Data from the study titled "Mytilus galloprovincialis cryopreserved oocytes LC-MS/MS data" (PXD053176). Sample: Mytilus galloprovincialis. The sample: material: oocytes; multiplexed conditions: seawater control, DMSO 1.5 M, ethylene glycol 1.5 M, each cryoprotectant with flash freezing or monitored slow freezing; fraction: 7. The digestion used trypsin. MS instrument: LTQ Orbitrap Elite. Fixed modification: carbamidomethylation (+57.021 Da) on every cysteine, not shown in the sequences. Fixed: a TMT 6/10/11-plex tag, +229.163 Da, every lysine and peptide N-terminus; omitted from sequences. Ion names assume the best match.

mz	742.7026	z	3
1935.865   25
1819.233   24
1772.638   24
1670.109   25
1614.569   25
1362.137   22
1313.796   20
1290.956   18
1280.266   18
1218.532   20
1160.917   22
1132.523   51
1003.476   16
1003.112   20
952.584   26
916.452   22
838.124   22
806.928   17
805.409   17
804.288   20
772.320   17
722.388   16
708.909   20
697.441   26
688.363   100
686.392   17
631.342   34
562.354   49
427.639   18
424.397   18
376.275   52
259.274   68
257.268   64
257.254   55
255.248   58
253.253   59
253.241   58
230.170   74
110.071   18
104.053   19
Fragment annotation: Imm-M (104.053) | cleaved tag (230.170) | y1 (376.275) | y2 (562.354) | b3 (631.342) | b4 (688.363) | y3 (722.388) | b6 (916.452) | b7 (1003.476) | b8 (1132.523)
Matches:
* QCLGPMSELMQCWK - 99%
Mods: only the fixed ones; Elemental formula: C90[13C]8H158N22[15N]2O26S4; Calculated mass: 2225.0871 Da; Error: -0.5 ppm; Bonds covered: 8 of 13; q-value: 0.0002; From protein: CHCH domain-containing protein (MGAL_10B006319, A0A8B6CXH7); Protein positions: 51-64; Organism: Mytilus galloprovincialis